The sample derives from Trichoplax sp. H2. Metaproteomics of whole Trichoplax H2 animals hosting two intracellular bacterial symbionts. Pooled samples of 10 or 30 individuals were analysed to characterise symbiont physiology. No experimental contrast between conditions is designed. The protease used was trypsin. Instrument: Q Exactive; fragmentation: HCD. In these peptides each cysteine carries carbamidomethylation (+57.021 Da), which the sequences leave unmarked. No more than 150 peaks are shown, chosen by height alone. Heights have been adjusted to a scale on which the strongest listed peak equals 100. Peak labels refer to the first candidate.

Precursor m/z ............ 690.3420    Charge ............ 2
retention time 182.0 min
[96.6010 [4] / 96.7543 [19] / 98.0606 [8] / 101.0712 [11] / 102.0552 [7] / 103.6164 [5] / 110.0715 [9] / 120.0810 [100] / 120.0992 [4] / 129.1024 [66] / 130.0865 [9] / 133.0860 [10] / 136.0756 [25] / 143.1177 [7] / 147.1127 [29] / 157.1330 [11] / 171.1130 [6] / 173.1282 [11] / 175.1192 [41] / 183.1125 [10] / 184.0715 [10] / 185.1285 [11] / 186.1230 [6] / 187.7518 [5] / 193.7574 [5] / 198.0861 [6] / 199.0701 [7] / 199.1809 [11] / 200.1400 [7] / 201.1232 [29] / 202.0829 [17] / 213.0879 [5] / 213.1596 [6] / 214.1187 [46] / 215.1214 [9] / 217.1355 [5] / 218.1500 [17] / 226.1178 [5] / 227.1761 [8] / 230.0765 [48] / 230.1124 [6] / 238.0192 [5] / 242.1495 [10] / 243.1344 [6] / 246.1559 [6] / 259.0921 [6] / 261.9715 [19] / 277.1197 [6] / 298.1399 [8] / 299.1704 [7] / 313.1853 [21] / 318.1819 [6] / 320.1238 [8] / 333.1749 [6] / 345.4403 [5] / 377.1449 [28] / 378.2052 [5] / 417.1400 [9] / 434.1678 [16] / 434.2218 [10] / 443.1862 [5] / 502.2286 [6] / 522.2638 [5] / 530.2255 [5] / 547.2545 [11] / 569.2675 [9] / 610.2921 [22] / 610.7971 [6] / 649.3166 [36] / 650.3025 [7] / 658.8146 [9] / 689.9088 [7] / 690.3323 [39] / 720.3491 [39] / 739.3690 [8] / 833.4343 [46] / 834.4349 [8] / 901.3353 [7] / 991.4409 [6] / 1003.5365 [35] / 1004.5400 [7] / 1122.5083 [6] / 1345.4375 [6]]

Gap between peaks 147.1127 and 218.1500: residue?
A gap of 71.0373 fits alanine (A), residue mass 71.0371.

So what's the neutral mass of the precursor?
1378.669 Da, calculated as (m/z − 1.00728) × 2.

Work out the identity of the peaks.
* 147.1127 = y1+ +K
* 218.1500 = y2+ +A
* 333.1749 = y3+ +D
* 434.2218 = y4+ +T
* 649.3166 = y7+ +GSA
* 720.3491 = y8+ +A
* 833.4343 = y9+ +L
* 1003.5365 = y11+ +GL
* 230.0765 = b2+ +ND
* 377.1449 = b3+ +F
* 434.1678 = b4+ +G
* 547.2545 = b5+ +L
* 129.1024 = y1-H2O+
* 130.0865 = y1-NH3+
* 200.1400 = y2-H2O+
* 201.1232 = y2-NH3+
* 417.1400 = b4-NH3+
* 530.2255 = b5-NH3+
* 202.0829 = a2+
* 143.1177 = int GL-CO
* 157.1330 = int LA-CO
* 171.1130 = int GL
* 185.1285 = int LA
* 199.1809 = int LL-CO
* 227.1761 = int LL
* 242.1495 = int LAG
* 318.1819 = int FGL
* 320.1238 = int DFG
* 120.0810 = Imm-F
* 834.4349 = y9+ 13C
* 1004.5400 = y11+ 13C

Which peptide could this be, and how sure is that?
{"NDFGLLAGSATDAK": 0.99}

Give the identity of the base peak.
m/z 120.0810 is labelled Imm-F, which refers to the immonium ion of phenylalanine.